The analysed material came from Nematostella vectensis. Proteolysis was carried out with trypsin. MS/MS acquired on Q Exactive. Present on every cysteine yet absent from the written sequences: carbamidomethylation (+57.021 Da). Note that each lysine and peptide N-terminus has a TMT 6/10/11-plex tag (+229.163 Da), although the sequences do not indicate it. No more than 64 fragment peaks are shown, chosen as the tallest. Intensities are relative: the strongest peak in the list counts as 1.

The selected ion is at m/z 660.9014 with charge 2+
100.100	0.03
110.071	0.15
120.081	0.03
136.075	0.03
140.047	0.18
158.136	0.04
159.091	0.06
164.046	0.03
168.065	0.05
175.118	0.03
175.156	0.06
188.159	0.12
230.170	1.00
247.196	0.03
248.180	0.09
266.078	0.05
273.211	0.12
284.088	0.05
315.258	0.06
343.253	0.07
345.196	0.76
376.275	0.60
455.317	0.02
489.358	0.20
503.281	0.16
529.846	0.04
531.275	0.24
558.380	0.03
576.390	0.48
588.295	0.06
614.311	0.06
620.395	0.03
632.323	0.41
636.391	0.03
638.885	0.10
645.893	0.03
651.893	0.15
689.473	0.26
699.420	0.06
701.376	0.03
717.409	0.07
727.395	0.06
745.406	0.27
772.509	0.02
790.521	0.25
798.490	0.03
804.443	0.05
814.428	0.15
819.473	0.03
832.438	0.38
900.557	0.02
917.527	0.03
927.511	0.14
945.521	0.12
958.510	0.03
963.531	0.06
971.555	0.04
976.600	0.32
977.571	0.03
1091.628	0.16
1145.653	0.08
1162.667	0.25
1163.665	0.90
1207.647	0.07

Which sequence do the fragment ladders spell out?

From precursor m/z 660.9014 and charge 2+, the neutral mass comes to 1319.788 Da.

y series, read from the C-terminus, starting from water plus a proton (19.018):
y1 376.275: +357.257 = K(+229.16)
y2 489.358: +113.083 = L/I
y3 576.390: +87.032 = S
y4 689.473: +113.083 = L/I
y5 790.521: +101.048 = T
y6 976.600: +186.079 = W
Spacing between the final y ion and MH+: 344.20 = D with the terminal +229.16

b ladder (N-terminus first), start = proton (1.007):
b1 345.196: +344.189 = D with the terminal +229.16
b2 531.275: +186.079 = W
b3 632.323: +101.048 = T
b4 745.406: +113.083 = L/I
b5 832.438: +87.032 = S
b6 945.521: +113.083 = L/I
Beyond the last b ion, up to the whole peptide (MH+, less water): 357.26 = K(+229.16)

Match: DWTLSIK, calculated mass 1319.785 Da. The ladders do not distinguish L from I.

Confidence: very high, 99%
Peak labels:
immonium W: 159.09
cleaved tag: 230.17
b(1): 345.20
y(1): 376.28
y(2): 489.36
a(2): 503.28
b(2): 531.28
y(3)-H2O: 558.38
y(3): 576.39
b(3)-H2O: 614.31
b(3): 632.32
parent-H2O++: 651.89
y(4): 689.47
a(4): 717.41
b(4)-H2O: 727.40
b(4): 745.41
y(5)-H2O: 772.51
y(5): 790.52
a(5): 804.44
b(5)-H2O: 814.43
b(5): 832.44
a(6): 917.53
b(6)-H2O: 927.51
b(6): 945.52
y(6): 976.60